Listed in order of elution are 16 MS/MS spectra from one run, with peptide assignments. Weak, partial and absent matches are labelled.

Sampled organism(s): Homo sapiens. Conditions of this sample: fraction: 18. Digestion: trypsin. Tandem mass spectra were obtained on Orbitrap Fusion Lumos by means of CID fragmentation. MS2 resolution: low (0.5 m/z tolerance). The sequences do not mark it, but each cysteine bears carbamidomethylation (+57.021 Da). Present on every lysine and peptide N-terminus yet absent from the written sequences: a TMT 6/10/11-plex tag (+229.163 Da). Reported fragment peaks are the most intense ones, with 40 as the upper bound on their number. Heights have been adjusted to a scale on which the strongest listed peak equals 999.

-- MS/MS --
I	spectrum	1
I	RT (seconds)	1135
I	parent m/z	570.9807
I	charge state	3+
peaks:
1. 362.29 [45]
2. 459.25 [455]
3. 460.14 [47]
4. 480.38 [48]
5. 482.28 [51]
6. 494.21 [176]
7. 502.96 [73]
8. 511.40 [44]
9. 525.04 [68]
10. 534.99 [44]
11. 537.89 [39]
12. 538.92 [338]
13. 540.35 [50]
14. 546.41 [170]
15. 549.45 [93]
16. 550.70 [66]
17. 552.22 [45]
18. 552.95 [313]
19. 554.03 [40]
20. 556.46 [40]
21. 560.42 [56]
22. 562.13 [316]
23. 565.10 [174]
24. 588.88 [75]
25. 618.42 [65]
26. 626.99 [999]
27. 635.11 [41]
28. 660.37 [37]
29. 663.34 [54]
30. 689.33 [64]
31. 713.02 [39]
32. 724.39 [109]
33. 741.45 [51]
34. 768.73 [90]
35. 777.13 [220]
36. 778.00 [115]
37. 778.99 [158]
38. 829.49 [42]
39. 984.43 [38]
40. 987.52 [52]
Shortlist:
  GGN[Deamidated]GGGKPPSGPNR [fairly high, 95%]
Stretches of unproven order: G2-N3, G4-K7, P8-S10, P12-N13
Assignments:
* 459.25 = b3
* 460.14 = b3 M+1
* 494.21 = b7^2
* 565.10 = precursor-18^3
* 626.99 = y11^2
* 635.11 = b10^2
* 663.34 = b11^2
* 713.02 = y13^2
* 724.39 = y7
* 768.73 = b13^2
* 987.52 = b7

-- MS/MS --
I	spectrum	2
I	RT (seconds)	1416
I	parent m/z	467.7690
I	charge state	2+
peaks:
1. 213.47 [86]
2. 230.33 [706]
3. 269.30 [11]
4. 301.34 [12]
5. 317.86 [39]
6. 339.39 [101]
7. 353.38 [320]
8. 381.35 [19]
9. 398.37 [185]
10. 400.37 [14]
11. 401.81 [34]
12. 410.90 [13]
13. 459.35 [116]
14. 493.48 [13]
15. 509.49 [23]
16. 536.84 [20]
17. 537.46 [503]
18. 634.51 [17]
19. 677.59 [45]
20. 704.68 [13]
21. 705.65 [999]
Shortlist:
  IGHPAPN [high, 99%]
Stretches of unproven order: I1-G2
Assignments:
* 230.33 = y2
* 317.86 = b4^2
* 353.38 = b5^2
* 398.37 = y4
* 400.37 = b2
* 401.81 = b6^2
* 509.49 = a3
* 537.46 = b3
* 634.51 = b4
* 677.59 = a5
* 705.65 = b5

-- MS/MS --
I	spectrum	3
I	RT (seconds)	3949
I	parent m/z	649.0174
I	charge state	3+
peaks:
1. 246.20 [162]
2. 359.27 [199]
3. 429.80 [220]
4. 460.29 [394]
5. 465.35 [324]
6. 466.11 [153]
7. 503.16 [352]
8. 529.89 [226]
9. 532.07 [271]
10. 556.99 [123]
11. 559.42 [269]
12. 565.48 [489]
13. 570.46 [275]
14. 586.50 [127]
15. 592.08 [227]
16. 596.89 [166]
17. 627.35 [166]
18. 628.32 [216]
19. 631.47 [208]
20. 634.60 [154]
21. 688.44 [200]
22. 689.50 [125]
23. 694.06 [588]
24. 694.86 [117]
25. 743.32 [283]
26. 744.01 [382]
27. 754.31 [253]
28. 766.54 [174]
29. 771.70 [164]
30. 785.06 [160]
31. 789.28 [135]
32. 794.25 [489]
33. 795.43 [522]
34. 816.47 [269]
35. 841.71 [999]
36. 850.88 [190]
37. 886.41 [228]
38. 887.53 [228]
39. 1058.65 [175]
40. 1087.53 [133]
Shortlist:
  VIQCQAEAQEVTIAR [high, 99%]
Stretches of unproven order: V1-Q3, C4-Q5
Assignments:
* 246.20 = y2
* 359.27 = y3
* 429.80 = b5^2
* 460.29 = y4
* 465.35 = b6^2
* 529.89 = b7^2
* 559.42 = y5
* 565.48 = b8^2
* 570.46 = b3
* 688.44 = y6
* 694.06 = b10^2
* 743.32 = b11^2 or y13-18^2
* 785.06 = b12-18^2
* 794.25 = b12^2
* 816.47 = y7
* 841.71 = b13-18^2
* 850.88 = b13^2
* 886.41 = b14^2
* 1058.65 = b7
* 1087.53 = y10

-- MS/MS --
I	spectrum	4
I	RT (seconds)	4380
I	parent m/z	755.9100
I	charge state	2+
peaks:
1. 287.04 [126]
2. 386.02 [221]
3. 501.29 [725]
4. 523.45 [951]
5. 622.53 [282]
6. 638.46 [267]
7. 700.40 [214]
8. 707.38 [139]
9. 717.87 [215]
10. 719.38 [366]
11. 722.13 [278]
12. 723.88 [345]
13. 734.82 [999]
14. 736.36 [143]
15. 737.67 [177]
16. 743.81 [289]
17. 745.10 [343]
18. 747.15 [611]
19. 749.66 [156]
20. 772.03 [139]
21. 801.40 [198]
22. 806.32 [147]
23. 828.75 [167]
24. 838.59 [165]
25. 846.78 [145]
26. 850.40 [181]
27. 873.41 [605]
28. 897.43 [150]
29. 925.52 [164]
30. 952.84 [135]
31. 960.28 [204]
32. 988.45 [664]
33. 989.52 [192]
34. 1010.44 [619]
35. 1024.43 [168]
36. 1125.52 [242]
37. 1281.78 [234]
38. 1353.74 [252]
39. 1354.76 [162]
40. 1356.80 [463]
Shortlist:
  GVDLSGN[Deamidated]DFK [high, 98%]
Stretches of unproven order: S5-N7, F9-K10
Assignments:
* 287.04 = b1
* 501.29 = b3
* 523.45 = y2
* 638.46 = y3
* 736.36 = y4-17
* 747.15 = precursor-18^2
* 873.41 = b7
* 897.43 = y6
* 988.45 = b8
* 989.52 = b8 M+1
* 1010.44 = y7
* 1125.52 = y8

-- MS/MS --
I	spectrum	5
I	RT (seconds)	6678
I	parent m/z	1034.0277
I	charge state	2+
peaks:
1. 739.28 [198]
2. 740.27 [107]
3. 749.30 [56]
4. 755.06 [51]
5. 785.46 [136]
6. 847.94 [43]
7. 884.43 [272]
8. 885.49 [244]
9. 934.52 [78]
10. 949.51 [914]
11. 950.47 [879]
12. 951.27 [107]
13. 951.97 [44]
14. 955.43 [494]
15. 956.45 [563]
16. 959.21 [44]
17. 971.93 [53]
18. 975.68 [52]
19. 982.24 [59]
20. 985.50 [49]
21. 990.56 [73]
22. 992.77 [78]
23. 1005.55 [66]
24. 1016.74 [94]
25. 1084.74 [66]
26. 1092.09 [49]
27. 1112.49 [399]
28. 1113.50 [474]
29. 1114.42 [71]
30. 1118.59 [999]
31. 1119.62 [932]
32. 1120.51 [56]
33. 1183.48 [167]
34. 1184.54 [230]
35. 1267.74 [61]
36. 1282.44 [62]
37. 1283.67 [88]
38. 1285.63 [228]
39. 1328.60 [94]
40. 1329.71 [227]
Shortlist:
  DTPELVAYPLPQASSSY [fairly high, 85%]
  anything else [very low, 15%]
Stretches of unproven order: D1-L5, P9-L10, P11-Y17
Assignments:
* 739.28 = y7
* 740.27 = y7 M+1
* 785.46 = b5
* 884.43 = b6
* 949.51 = y9
* 955.43 = b7
* 1112.49 = y10
* 1118.59 = b8
* 1183.48 = y11
* 1282.44 = y12
* 1328.60 = b10

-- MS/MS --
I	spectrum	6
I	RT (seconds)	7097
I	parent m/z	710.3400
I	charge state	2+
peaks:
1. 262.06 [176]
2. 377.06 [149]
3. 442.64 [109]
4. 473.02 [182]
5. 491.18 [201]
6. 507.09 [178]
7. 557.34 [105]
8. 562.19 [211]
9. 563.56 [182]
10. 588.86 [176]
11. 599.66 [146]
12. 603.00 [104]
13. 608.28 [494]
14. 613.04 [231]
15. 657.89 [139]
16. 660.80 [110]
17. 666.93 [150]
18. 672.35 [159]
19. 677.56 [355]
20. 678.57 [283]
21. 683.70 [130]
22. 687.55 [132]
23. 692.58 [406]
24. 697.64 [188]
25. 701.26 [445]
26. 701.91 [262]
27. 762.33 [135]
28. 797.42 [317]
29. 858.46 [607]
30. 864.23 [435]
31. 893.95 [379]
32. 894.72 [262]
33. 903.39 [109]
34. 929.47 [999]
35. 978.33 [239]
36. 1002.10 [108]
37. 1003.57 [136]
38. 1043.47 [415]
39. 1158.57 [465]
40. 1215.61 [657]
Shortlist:
  IVDDWANDGW [high, 99%]
Stretches of unproven order: I1-V2
Assignments:
* 262.06 = y2
* 377.06 = y3
* 491.18 = y4
* 557.34 = b3
* 562.19 = y5
* 672.35 = b4
* 701.26 = precursor-18^2
* 858.46 = b5
* 929.47 = b6
* 978.33 = y8
* 1043.47 = b7
* 1158.57 = b8
* 1215.61 = b9

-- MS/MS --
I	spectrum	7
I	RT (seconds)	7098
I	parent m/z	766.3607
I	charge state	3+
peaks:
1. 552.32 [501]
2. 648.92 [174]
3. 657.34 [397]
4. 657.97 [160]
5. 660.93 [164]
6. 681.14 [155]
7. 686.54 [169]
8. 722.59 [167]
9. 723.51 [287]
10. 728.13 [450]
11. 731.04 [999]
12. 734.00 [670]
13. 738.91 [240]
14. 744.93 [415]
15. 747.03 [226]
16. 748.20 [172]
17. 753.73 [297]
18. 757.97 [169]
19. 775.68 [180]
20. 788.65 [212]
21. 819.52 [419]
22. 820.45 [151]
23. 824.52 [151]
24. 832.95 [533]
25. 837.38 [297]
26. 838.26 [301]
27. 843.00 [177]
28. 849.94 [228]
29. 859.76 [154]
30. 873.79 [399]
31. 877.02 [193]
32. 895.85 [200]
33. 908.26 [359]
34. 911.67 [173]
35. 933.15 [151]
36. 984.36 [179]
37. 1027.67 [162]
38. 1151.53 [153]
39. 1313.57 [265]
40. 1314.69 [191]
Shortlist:
  YSVLNNDDYFADVS[Phospho]PLR [medium, 70%]
  anything else [very low, 30%]
Assignments:
* 552.32 = y4
* 657.34 = b9^2
* 731.04 = b10^2
* 734.00 = precursor-98^3
* 837.38 = y7
* 859.76 = y14^2
* 873.79 = b13^2
* 908.26 = b14-98^2
* 984.36 = y8
* 1313.57 = b9
* 1314.69 = b9 M+1

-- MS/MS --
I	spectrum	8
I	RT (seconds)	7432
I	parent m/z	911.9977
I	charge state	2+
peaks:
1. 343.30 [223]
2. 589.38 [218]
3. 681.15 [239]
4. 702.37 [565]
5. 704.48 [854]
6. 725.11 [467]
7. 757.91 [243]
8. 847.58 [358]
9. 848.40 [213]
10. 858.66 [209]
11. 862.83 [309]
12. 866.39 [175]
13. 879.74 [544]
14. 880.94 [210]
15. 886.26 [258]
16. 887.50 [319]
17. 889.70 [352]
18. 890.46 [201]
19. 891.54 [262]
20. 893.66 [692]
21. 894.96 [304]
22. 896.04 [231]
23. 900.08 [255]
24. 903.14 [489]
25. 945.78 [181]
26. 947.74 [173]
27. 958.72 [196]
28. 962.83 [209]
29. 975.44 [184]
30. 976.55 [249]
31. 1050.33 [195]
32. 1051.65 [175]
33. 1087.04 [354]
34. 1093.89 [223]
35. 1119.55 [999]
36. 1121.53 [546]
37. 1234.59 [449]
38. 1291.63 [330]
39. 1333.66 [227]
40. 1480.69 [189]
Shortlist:
  IFVN[Deamidated]SNTDVAPFLR [fairly high, 90%]
Stretches of unproven order: S5-D8, V9-A10, P11-R14
Assignments:
* 343.30 = b1
* 589.38 = b3
* 702.37 = y6
* 704.48 = b4
* 887.50 = b6-18
* 903.14 = precursor-18^2
* 1119.55 = y10
* 1121.53 = b8
* 1234.59 = y11
* 1291.63 = b10
* 1333.66 = y12
* 1480.69 = y13

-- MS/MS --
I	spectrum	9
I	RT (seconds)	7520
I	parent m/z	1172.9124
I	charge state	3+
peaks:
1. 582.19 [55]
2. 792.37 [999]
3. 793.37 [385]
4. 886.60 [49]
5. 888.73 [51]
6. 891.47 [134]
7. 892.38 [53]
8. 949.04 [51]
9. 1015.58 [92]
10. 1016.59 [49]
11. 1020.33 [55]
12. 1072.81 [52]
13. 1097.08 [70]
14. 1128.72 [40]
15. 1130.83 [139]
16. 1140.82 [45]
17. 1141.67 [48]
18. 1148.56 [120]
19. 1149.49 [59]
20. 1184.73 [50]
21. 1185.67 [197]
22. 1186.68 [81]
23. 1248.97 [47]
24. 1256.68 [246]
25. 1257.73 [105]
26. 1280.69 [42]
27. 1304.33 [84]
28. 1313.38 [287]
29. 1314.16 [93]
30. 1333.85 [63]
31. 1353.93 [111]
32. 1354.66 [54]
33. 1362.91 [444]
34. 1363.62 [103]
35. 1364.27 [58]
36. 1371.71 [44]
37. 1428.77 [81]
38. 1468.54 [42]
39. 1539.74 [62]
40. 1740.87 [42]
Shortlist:
  GILSSQAEGLAN[Deamidated]GPDVLETDGLQEVPLCSCR selected as M+1 [fairly high, 90%]
Stretches of unproven order: G1-A7, G9-L10, P14-L22, P26-L27, C28-R31
Assignments:
* 582.19 = y4
* 792.37 = y6
* 793.37 = y6 M+1
* 886.60 = b7
* 891.47 = y7
* 892.38 = y7 M+1
* 1015.58 = b8
* 1016.59 = b8 M+1
* 1020.33 = y8
* 1130.83 = y20^2
* 1148.56 = y9
* 1149.49 = y9 M+1
* 1184.73 = b22^2
* 1185.67 = b10
* 1186.68 = b10 M+1
* 1256.68 = b11
* 1257.73 = b11 M+1
* 1304.33 = b24-18^2
* 1313.38 = b24^2
* 1353.93 = b25-18^2
* 1362.91 = b25^2
* 1371.71 = b12
* 1428.77 = b13

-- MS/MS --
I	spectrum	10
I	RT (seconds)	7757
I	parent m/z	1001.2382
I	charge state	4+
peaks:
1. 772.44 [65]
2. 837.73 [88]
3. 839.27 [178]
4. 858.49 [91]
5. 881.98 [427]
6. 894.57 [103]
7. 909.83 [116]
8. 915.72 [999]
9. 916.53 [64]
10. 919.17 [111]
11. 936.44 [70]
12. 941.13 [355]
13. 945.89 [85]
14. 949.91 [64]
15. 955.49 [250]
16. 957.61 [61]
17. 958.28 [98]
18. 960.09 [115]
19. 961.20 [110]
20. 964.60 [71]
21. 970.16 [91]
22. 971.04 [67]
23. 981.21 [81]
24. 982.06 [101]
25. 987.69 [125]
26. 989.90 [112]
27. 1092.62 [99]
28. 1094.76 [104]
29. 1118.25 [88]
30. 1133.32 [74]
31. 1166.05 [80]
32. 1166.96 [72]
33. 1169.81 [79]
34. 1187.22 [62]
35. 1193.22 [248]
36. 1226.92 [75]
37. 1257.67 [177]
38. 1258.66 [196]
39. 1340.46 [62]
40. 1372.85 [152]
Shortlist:
  DDDFGKYNFLLQEDGDLAGATPEAPAAAATATTGE selected as M+1 [low, 55%]
  anything else [low, 45%]
Assignments:
* 837.73 = b10^2
* 958.28 = b12^2
* 1166.05 = b16^2
* 1257.67 = y14
* 1372.85 = b21^2

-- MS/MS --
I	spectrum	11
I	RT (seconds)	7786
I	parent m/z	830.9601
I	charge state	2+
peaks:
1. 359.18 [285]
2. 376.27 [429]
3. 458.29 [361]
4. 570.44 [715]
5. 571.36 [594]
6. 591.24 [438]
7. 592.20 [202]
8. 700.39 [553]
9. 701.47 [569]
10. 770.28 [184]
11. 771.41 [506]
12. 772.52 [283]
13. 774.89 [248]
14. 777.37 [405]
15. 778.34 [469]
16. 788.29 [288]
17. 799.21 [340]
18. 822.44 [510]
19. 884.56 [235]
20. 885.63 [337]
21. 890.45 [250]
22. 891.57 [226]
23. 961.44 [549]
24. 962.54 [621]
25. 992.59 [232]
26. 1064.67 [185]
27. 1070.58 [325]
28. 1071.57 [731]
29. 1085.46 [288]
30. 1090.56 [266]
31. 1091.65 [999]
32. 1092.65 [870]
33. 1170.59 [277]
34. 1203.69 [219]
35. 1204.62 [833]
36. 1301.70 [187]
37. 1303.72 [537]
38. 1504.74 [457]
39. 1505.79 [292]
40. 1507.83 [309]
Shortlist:
  EVLEALGEVMVSR [high, 99%]
Stretches of unproven order: G7-E8, V9-R13
Assignments:
* 359.18 = b1
* 458.29 = b2
* 591.24 = y5
* 592.20 = y5 M+1
* 700.39 = b4
* 771.41 = b5
* 772.52 = b5 M+1
* 777.37 = y7
* 884.56 = b6
* 890.45 = y8
* 961.44 = y9
* 1070.58 = b8
* 1090.56 = y10
* 1203.69 = y11

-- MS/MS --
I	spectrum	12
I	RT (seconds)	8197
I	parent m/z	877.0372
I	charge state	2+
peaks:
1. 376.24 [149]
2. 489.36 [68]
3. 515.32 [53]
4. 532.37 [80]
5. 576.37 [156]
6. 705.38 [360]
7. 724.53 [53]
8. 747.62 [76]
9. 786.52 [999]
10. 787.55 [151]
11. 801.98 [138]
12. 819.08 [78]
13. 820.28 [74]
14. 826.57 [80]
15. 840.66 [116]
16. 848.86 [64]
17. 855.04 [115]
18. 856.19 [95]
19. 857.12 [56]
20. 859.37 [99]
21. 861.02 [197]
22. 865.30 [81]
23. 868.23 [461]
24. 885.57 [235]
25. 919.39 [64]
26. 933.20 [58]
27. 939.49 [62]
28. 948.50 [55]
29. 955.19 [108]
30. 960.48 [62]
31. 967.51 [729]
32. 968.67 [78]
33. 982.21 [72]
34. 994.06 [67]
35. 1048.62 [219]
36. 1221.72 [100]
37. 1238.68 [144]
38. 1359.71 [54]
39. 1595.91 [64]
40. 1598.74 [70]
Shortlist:
  ATLW[Trp->Kynurenin]YVPLSLK [fairly high, 90%]
Stretches of unproven order: A1-L3, P7-L8
Assignments:
* 376.24 = y1
* 489.36 = y2
* 515.32 = b3
* 576.37 = y3
* 705.38 = b4
* 786.52 = y5
* 787.55 = y5 M+1
* 868.23 = precursor-18^2
* 885.57 = y6
* 939.49 = a6
* 967.51 = b6
* 968.67 = b6 M+1
* 1048.62 = y7
* 1221.72 = y8-17
* 1238.68 = y8
* 1359.71 = b10-18

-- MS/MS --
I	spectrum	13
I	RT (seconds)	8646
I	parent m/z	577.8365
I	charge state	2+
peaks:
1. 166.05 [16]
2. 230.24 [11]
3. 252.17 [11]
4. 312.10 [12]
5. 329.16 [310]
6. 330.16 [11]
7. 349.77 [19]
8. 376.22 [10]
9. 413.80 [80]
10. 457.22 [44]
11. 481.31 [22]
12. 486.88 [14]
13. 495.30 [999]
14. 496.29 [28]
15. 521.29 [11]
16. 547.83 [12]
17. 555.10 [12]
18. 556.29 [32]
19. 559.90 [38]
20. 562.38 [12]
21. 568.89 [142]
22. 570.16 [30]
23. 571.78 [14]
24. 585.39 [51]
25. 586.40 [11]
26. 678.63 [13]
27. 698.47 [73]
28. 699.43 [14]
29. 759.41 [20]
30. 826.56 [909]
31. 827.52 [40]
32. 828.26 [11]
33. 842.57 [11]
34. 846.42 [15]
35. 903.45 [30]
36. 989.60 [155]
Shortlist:
  LLELQYF [high, 99%]
Stretches of unproven order: L1-E3
Assignments:
* 166.05 = y1
* 329.16 = y2
* 457.22 = y3
* 568.89 = precursor-18^2
* 570.16 = y4
* 585.39 = b3
* 586.40 = b3 M+1
* 698.47 = b4
* 826.56 = b5
* 827.52 = b5 M+1
* 989.60 = b6

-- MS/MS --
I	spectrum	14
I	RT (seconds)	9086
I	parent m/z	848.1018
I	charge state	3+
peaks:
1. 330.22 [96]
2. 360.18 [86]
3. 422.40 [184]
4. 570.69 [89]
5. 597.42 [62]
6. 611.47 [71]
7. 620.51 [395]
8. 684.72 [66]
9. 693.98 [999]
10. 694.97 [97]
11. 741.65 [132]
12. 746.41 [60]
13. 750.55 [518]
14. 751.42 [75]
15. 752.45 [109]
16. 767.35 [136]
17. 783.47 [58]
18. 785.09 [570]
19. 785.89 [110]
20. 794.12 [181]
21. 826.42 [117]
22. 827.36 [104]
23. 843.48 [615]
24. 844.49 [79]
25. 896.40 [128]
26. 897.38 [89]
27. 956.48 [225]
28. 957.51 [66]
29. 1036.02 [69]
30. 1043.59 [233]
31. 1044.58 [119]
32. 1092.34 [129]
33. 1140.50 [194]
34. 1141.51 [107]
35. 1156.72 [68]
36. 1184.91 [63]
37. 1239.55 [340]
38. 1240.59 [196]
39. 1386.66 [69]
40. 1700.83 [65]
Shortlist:
  GM[Oxidation]YGIEN[Deamidated]EVFLSLPCILNAR [fairly high, 95%]
Stretches of unproven order: G1-Y3, G4-I5, N7-E8, C15-L17, N18-A19
Assignments:
* 360.18 = y3
* 422.40 = y7^2
* 597.42 = b3
* 620.51 = b9^2
* 684.72 = b10-18^2
* 693.98 = b10^2
* 746.41 = y6
* 750.55 = b11^2
* 767.35 = b5
* 785.09 = b12-18^2
* 794.12 = b12^2
* 826.42 = y7-17
* 843.48 = y7
* 844.49 = y7 M+1
* 896.40 = b6
* 897.38 = b6 M+1
* 956.48 = y8
* 957.51 = y8 M+1
* 1043.59 = y9
* 1044.58 = y9 M+1
* 1092.34 = b17^2
* 1140.50 = b8
* 1141.51 = b8 M+1
* 1156.72 = y10
* 1184.91 = b19^2
* 1239.55 = b9
* 1240.59 = b9 M+1
* 1386.66 = b10

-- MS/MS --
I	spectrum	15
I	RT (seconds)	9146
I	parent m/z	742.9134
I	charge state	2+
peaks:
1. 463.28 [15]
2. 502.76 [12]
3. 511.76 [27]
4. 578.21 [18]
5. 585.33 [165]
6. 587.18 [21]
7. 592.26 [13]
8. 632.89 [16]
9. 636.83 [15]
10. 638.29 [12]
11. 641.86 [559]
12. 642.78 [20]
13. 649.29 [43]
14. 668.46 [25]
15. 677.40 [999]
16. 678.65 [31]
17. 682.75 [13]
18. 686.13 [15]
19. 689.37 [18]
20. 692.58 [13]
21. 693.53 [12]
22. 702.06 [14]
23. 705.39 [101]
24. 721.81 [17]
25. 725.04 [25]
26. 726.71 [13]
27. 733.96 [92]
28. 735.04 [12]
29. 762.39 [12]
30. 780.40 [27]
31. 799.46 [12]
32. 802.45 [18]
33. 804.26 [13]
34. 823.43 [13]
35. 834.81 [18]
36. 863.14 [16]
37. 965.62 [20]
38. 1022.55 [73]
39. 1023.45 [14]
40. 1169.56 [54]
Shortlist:
  FQSISTEFLAL [fairly high, 90%]
Stretches of unproven order: F1-I4, S5-E7, L9-L11
Assignments:
* 677.40 = a4
* 705.39 = b4
* 733.96 = precursor-18^2
* 780.40 = y7
* 1022.55 = b7
* 1023.45 = b7 M+1
* 1169.56 = b8

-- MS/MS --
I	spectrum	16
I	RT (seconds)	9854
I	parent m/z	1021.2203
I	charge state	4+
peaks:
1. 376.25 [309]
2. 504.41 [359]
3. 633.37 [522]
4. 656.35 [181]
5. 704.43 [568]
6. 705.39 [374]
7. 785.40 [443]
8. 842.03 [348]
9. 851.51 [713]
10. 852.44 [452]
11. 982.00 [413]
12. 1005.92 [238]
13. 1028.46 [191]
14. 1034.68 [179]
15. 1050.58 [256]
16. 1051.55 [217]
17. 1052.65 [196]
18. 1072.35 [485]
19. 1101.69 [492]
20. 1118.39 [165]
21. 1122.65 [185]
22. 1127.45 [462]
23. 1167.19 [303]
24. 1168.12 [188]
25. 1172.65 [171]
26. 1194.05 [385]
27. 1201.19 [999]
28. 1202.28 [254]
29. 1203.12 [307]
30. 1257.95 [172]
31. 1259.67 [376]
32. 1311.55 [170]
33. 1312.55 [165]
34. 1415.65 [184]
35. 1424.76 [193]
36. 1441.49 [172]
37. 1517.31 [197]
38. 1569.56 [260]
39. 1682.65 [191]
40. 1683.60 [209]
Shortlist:
  ALGGEDS[Phospho]ENEEELGDEAM[Oxidation]MALDQSLASLFAEQK [low, 55%]
  ALGGEDS[Phospho]ENEEELGDEAMM[Oxidation]ALDQSLASLFAEQK [very low, 20%]
  anything else [very low, 25%]
Assignments, taking the likeliest candidate:
* 376.25 = y1
* 504.41 = y2
* 633.37 = y3
* 656.35 = b10^2
* 704.43 = y4
* 785.40 = b12^2
* 842.03 = b13^2
* 851.51 = y5
* 852.44 = y5 M+1
* 1051.55 = y7
* 1101.69 = b18^2
* 1118.39 = b19-98^2
* 1122.65 = y8
* 1167.19 = b19^2
* 1311.55 = b10
* 1312.55 = b10 M+1
* 1569.56 = b12
* 1682.65 = b13
* 1683.60 = b13 M+1